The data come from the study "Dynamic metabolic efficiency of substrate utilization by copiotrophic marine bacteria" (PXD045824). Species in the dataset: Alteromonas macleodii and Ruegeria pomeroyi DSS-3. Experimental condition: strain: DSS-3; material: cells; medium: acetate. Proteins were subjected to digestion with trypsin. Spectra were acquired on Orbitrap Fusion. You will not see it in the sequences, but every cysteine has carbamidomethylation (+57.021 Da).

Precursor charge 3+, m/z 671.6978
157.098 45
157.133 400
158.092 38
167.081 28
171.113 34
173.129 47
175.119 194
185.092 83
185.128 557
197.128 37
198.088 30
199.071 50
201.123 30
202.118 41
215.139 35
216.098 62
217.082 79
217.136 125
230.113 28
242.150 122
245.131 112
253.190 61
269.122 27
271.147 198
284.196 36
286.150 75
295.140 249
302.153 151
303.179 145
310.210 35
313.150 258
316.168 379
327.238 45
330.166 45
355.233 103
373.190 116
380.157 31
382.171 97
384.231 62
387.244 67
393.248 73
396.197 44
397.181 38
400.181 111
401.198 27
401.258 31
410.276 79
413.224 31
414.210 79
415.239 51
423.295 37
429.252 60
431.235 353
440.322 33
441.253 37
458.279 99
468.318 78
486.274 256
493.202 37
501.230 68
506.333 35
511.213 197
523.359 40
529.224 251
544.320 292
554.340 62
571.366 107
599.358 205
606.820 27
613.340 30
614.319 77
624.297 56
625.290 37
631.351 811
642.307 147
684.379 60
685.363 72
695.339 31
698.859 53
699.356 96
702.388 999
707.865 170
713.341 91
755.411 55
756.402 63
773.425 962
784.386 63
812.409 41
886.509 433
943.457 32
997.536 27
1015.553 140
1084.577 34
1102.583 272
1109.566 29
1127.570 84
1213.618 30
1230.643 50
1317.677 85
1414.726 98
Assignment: ALMLGLPSQSELAASLQQR (secure)
Chemical formula: C86H149N25O28S
Precursor error: -0.4 ppm
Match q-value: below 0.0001
From protein: Aminopeptidase N (pepN, Q5LPK7)
Protein's organism: Ruegeria pomeroyi
Precursor neutral mass: 2012.072 Da
Order not fixed by the main ion series: A1-L2
Fragment ions:
157.098,internal PS-CO
157.133,a2
158.092,y1-NH3
167.081,internal PS-H2O
171.113,internal LG
173.129,internal SL-CO
175.119,y1
185.092,internal PS
185.128,b2
198.088,internal SQ-H2O
199.071,internal SE-H2O
201.123,internal SL
216.098,internal SQ
217.082,internal SE
217.136,internal LM-CO
230.113,internal AAS
242.150,internal LQ
245.131,internal LM
284.196,internal LGL
286.150,y2-NH3
295.140,internal PSQ-H2O
302.153,internal MLG
303.179,y2
313.150,internal PSQ
316.168,b3
330.166,internal SEL
400.181,internal PSQS
401.258,a4
413.224,y3-H2O
414.210,y3-NH3
415.239,internal LMLG
429.252,b4
431.235,y3
458.279,a5
486.274,b5
529.224,internal PSQSE
544.320,y4
571.366,a6
599.358,b6
606.820,y11-H2O++
613.340,y5-H2O
614.319,y5-NH3
631.351,y5
642.307,internal PSQSEL
684.379,y6-H2O
685.363,y6-NH3
698.859,y13-H2O++
699.356,y13-NH3++
702.388,y6
707.865,y13++
755.411,y7-H2O
756.402,y7-NH3
773.425,y7
886.509,y8
997.536,y9-H2O
1015.553,y9
1084.577,y10-H2O
1102.583,y10
1109.566,b11-H2O
1127.570,b11
1213.618,y11-NH3
1230.643,y11
1317.677,y12
1414.726,y13